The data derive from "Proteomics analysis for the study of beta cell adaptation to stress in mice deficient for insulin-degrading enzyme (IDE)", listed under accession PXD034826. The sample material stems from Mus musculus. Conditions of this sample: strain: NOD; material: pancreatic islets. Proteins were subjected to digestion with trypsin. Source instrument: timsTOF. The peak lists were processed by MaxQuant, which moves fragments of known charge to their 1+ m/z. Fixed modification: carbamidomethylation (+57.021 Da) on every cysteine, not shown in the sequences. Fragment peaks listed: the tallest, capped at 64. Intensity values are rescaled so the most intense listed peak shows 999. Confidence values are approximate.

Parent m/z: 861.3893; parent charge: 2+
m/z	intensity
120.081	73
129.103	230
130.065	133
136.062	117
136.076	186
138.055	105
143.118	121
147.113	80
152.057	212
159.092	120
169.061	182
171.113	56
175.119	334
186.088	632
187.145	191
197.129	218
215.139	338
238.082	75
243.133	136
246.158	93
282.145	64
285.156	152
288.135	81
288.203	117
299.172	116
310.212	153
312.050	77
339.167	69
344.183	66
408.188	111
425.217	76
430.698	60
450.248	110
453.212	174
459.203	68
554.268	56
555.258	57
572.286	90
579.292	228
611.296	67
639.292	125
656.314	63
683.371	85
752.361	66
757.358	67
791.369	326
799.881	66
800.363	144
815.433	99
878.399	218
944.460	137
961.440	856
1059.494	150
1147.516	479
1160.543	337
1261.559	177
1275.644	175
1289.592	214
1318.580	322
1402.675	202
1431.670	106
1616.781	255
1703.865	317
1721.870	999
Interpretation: no peptide assigned
Measured neutral mass: 1720.764 Da